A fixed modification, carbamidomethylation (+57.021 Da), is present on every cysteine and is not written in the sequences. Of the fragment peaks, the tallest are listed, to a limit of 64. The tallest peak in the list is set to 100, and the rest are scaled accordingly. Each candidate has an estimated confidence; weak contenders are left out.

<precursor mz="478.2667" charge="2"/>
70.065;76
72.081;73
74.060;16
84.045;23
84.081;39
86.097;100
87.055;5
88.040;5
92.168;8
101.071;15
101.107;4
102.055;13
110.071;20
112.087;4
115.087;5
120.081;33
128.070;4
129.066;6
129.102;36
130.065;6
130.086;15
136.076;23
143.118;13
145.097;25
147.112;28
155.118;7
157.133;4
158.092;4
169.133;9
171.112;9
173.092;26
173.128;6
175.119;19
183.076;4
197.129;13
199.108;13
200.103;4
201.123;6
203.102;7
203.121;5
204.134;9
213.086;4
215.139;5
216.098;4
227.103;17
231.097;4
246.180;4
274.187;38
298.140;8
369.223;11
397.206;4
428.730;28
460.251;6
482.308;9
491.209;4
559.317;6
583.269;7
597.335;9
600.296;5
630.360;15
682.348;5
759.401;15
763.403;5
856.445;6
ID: VPEAVADVR
Estimated confidence: 99%
Modifications: none
Molecular formula: C41H70N12O14
Mass error: +5.6 ppm
Share of listed intensity explained: 40%
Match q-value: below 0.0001
Order not fixed by the main ion series: A6-D7
Marked peaks: P immonium (70.065) | V immonium (72.081) | E-H2O immonium (84.045) | D immonium (88.040) | E immonium (102.055) | R-NH3 immonium (112.087) | y1-NH3+ (158.092) | a2+ (169.133) | y1+ (175.119) | b2+ (197.129) | y2+ (274.187) | int. PEA (298.140) | b4+ (397.206) | y8++ (428.730) | y4+ (460.251) | y5+ (559.317) | int. PEAVAD (583.269) | y6+ (630.360) | b7+ (682.348) | y7+ (759.401) | b8-H2O+ (763.403) | y8+ (856.445)

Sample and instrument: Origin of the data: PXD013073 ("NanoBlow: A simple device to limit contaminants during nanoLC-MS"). The sample was obtained from Mus musculus. The proteins underwent trypsin digestion. How were the spectra acquired? On Q Exactive, using HCD.